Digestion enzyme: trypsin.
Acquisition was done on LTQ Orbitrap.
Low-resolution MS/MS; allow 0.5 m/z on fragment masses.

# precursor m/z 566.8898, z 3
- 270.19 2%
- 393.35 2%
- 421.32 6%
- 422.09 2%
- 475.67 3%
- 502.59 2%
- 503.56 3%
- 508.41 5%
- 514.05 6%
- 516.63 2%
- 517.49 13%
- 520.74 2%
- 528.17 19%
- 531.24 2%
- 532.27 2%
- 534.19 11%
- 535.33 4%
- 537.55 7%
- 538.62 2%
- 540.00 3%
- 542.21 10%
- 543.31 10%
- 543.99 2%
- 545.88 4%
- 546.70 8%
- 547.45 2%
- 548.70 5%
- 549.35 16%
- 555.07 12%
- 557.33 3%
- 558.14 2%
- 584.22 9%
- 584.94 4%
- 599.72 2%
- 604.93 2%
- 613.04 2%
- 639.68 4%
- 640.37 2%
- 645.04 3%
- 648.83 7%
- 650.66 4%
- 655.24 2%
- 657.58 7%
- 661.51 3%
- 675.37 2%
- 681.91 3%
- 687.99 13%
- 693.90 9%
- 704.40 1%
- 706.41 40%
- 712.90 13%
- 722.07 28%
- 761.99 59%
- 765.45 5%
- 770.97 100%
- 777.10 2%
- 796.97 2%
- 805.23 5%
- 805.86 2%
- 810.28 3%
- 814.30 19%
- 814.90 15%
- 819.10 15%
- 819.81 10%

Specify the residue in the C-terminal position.
Lysine, written K.

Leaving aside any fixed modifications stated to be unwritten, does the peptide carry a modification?
Yes, the peptide bears phosphorylation on S10.

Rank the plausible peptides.
#1 ASEDELHLES(ph)DMDK (99%)

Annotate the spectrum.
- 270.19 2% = b3-H2O+
- 393.35 2% = n/a
- 421.32 6% = n/a
- 422.09 2% = n/a
- 475.67 3% = n/a
- 502.59 2% = n/a
- 503.56 3% = n/a
- 508.41 5% = n/a
- 514.05 6% = n/a
- 516.63 2% = n/a
- 517.49 13% = n/a
- 520.74 2% = n/a
- 528.17 19% = y8++
- 531.24 2% = n/a
- 532.27 2% = n/a
- 534.19 11% = precursor-H3PO4+++
- 535.33 4% = n/a
- 537.55 7% = n/a
- 538.62 2% = n/a
- 540.00 3% = n/a
- 542.21 10% = n/a
- 543.31 10% = y13+++
- 543.99 2% = n/a
- 545.88 4% = n/a
- 546.70 8% = n/a
- 547.45 2% = b10-H3PO4++
- 548.70 5% = n/a
- 549.35 16% = n/a
- 555.07 12% = n/a
- 557.33 3% = n/a
- 558.14 2% = n/a
- 584.22 9% = y9++
- 584.94 4% = n/a
- 599.72 2% = n/a
- 604.93 2% = n/a
- 613.04 2% = n/a
- 639.68 4% = n/a
- 640.37 2% = n/a
- 645.04 3% = n/a
- 648.83 7% = y10++
- 650.66 4% = n/a
- 655.24 2% = n/a
- 657.58 7% = n/a
- 661.51 3% = n/a
- 675.37 2% = n/a
- 681.91 3% = n/a
- 687.99 13% = n/a
- 693.90 9% = n/a
- 704.40 1% = n/a
- 706.41 40% = y11++
- 712.90 13% = n/a
- 722.07 28% = y12-H3PO4++
- 761.99 59% = y12-H2O++
- 765.45 5% = y13-H3PO4++
- 770.97 100% = y12++
- 777.10 2% = n/a
- 796.97 2% = n/a
- 805.23 5% = n/a
- 805.86 2% = n/a
- 810.28 3% = n/a
- 814.30 19% = y13++
- 814.90 15% = n/a
- 819.10 15% = n/a
- 819.81 10% = n/a

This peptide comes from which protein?
Sister chromatid cohesion protein PDS5 homolog A (PDS5A, B6EUB3), residues 1265 to 1278 (other genes whose proteins hold it: 4).